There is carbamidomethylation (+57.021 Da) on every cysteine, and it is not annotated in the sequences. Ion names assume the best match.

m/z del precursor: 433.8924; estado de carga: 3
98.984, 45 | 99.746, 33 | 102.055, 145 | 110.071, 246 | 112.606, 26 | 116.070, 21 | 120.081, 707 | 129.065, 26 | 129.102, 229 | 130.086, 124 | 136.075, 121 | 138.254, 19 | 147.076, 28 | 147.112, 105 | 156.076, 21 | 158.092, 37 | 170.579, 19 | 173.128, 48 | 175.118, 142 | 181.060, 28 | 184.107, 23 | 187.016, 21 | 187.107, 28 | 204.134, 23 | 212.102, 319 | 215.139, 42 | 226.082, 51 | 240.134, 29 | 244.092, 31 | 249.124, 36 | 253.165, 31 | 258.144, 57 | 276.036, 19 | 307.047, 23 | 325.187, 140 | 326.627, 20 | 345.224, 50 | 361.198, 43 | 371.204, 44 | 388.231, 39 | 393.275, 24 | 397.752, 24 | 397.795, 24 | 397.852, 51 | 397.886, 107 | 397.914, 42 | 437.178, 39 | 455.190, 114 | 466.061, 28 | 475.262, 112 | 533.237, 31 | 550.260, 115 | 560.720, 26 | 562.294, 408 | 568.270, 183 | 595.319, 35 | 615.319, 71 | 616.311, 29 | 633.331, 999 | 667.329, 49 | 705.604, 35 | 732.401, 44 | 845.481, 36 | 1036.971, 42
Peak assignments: {"y1 +R": 175.118, "y3 +NV": 388.231, "y4 +S": 475.262, "y5 +S": 562.294, "y6 +A": 633.331, "y7 +V": 732.401, "y8 +L": 845.481, "b2 +EN": 244.092, "b4 +PN": 455.190, "b5 +L": 568.270, "y1-NH3": 158.092, "y3-NH3": 371.204, "y6-H2O": 615.319, "y6-NH3": 616.311, "b2-H2O": 226.082, "b4-H2O": 437.178, "b5-H2O": 550.260, "a1": 102.055, "internal NP-CO": 184.107, "internal NP": 212.102, "internal VAS-H2O": 240.134, "internal VAS": 258.144, "internal PNL": 325.187}
Proposed sequence: ENPNLVASSNVR (0.99)
Theoretical neutral mass: 1298.6579 Da
Bonds covered: 8 of 11
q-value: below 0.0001
Protein's organism: Schistosoma mansoni
Precursor neutral mass: 1298.655 Da
Residues the ladder does not order: E1-N2, P3-N4, N10-V11

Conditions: The sample material stems from Schistosoma mansoni. The sample: material: esophageal fragment of adult worm; time: adult, 45 days after mouse infection. Peptides were produced with trypsin as the protease. Spectra from Q Exactive HF.